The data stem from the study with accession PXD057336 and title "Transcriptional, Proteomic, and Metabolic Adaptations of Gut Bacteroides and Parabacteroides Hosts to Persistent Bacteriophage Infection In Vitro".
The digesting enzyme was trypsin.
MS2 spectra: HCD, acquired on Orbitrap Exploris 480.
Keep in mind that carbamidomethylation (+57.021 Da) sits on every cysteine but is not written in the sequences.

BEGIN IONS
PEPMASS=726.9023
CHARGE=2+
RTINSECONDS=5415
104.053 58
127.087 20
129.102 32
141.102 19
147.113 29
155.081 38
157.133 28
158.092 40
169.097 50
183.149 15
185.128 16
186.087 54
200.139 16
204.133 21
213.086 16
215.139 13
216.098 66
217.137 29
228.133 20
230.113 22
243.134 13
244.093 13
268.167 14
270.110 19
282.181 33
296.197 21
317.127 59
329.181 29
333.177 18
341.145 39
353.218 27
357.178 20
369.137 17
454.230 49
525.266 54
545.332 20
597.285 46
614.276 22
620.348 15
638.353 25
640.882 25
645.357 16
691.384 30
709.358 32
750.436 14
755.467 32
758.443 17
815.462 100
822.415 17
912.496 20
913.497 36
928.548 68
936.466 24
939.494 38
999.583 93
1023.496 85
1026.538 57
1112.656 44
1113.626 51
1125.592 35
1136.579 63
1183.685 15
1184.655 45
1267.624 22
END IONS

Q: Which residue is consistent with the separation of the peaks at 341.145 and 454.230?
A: Observed 113.085, residue mass 113.084, matched to leucine or isoleucine (L/I).

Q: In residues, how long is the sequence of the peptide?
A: The peptide has 15 residues.

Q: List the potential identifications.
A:
- GDPALALGLNVVEGK, 0.90

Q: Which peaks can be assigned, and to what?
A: 147.113 -> y1 | 204.133 -> y2 | 333.177 -> y3 | 645.357 -> y6 | 758.443 -> y7 | 815.462 -> y8 | 928.548 -> y9 | 999.583 -> y10 | 1112.656 -> y11 | 640.882 -> y13 2+ | 270.110 -> b3 | 341.145 -> b4 | 454.230 -> b5 | 525.266 -> b6 | 638.353 -> b7 | 129.102 -> y1-H2O | 282.181 -> internal PAL | 353.218 -> internal PALA
Looks chimeric with: NAMLSNMACSLIK (2+, m/z 726.85): 186.087 -> b2 | 317.127 -> b3 | 620.348 -> y5 | 691.384 -> y6 | 822.415 -> y7 | 936.466 -> y8 | 1023.496 -> y9 | 1136.579 -> y10 | 1267.624 -> y11